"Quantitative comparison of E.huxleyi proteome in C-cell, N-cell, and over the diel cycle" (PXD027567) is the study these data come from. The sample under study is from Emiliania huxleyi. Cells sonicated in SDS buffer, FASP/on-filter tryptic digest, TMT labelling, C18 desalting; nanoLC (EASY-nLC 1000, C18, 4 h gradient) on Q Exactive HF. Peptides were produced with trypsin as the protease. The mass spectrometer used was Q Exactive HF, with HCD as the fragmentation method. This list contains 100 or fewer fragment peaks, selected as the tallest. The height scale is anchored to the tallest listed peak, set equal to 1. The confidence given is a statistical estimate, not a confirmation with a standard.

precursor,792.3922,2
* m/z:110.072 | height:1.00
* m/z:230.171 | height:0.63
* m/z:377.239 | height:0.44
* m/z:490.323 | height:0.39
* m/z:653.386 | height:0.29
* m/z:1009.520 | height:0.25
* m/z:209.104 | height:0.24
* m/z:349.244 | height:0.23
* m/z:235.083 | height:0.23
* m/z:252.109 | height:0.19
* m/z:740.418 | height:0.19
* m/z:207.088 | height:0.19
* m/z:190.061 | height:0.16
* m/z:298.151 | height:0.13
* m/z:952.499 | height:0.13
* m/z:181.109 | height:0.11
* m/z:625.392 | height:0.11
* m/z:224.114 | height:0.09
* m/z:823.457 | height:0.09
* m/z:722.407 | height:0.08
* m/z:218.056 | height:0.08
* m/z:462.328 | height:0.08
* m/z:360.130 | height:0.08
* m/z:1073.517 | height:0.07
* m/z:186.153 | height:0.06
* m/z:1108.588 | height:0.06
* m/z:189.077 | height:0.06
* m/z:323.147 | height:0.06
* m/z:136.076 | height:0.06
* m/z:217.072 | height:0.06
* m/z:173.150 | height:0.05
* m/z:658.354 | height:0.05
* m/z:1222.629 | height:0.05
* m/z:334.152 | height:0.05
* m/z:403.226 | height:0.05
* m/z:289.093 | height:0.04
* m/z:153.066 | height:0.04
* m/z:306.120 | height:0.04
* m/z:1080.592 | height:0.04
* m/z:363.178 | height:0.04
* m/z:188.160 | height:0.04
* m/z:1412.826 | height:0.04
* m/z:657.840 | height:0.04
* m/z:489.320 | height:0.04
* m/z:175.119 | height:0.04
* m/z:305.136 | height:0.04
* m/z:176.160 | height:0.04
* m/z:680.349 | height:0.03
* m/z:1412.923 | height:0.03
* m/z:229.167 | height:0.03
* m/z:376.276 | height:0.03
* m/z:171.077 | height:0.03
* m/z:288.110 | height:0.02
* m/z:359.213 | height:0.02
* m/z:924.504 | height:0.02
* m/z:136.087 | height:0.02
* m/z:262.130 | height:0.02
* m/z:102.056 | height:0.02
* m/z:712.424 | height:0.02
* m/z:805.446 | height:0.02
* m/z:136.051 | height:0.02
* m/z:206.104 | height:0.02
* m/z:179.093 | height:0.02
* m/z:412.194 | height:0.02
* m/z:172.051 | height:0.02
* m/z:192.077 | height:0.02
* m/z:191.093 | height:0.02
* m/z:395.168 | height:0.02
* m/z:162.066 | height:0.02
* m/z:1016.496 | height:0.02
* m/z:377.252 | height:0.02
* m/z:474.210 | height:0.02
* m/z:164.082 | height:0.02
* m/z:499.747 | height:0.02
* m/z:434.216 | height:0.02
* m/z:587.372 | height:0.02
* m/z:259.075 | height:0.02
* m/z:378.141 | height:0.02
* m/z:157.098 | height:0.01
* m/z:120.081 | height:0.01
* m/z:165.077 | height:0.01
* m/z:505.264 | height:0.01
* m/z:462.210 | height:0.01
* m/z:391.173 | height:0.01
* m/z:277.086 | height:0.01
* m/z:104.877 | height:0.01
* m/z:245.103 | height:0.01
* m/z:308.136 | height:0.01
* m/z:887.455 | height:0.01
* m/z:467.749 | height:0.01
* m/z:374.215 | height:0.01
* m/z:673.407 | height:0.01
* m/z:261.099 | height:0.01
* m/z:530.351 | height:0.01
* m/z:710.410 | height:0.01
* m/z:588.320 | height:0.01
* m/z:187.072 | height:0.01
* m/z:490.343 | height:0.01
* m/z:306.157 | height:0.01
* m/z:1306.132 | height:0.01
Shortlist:
  [TMT6plex]-FLYSM[Oxidation]EGVNHAA, probability 99%
Modified residues: a TMT 6/10/11-plex tag on the N-terminus and oxidation on M5 | Molecular formula: C68[13C]4H107N16[15N]O21S | Theoretical neutral mass: 1582.7653 Da | Mass error: +2.9 ppm | Explained intensity: 69% | Bond coverage: 9 of 11 | Source protein: Ribulose bisphosphate carboxylase large chain (rbcL, Q4G3F4) | Order taken from the database: H10-A12
Interpreted peaks: 102.056 = imm. E | 110.072 = imm. H | 120.081 = imm. F | 136.076 = imm. Y | 157.098 = internal GV | 181.109 = internal HA-CO | 187.072 = internal EG | 209.104 = internal HA | 224.114 = internal NH-CO | 230.171 = whole tag | 252.109 = internal NH | 259.075 = internal M[Oxidation]E-H2O | 277.086 = internal M[Oxidation]E | 298.151 = y3 | 323.147 = internal NHA | 349.244 = a1 | 377.239 = b1 | 395.168 = y4-NH3 | 412.194 = y4 | 462.328 = a2 | 490.323 = b2 | 625.392 = a3 | 653.386 = b3 | 712.424 = a4 | 722.407 = b4-H2O | 740.418 = b4 | 823.457 = b5-CH4SO | 887.455 = b5 | 952.499 = b6-CH4SO | 1009.520 = b7-CH4SO | 1016.496 = b6 | 1073.517 = b7 | 1108.588 = b8-CH4SO | 1222.629 = b9-CH4SO